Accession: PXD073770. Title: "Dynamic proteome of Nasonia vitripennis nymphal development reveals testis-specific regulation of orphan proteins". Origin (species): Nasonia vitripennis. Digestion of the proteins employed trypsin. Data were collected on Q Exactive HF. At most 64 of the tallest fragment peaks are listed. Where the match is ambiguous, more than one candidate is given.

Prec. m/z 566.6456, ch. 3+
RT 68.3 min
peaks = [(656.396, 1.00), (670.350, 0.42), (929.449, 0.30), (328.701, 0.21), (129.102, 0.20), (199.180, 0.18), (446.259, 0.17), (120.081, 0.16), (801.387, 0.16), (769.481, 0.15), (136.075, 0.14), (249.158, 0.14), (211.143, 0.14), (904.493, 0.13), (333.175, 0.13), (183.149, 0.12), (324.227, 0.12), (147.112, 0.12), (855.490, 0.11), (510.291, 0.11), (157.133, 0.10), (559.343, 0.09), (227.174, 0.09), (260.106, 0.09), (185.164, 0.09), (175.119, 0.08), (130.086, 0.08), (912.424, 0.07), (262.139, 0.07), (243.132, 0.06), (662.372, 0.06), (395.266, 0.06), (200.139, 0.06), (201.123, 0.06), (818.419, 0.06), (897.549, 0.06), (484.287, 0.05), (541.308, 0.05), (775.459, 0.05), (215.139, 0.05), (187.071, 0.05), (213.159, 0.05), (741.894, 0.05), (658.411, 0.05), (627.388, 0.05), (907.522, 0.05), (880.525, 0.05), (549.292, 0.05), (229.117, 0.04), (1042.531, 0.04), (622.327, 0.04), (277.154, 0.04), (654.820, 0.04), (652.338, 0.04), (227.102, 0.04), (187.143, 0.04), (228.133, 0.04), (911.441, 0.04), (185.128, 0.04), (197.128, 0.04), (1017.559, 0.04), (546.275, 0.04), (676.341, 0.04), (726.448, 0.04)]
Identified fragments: 147.112: y1; 262.139: y2; 333.175: y3; 446.259: y4; 559.343: y5; 656.396: y6; 328.701: y6^2+; 769.481: y7; 484.287: b5; 541.308: b6; 670.350: b7; 801.387: b8; 929.449: b9; 1042.531: b10; 129.102: y1-H2O; 130.086: y1-NH3; 120.081: b2-H2O^2+; 652.338: b7-H2O; 911.441: b9-H2O; 912.424: b9-NH3; 157.133: internal-LA-CO; 183.149: internal-IP-CO; 185.128: internal-LA; 187.071: internal-GE; 199.180: internal-LL-CO; 211.143: internal-IP; 227.174: internal-LL; 228.133: internal-GGL; 260.106: internal-MQ; 324.227: internal-IPL; 395.266: internal-PLLA; 510.291: internal-PLLAD
Call: KQGGLGEMQIPLLADK - 99%
Mods: none | Mass error: -1.9 ppm | Explained intensity: 71% | Cleavages seen: 11 of 15 | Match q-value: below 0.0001 | Neutral mass: 1696.915 Da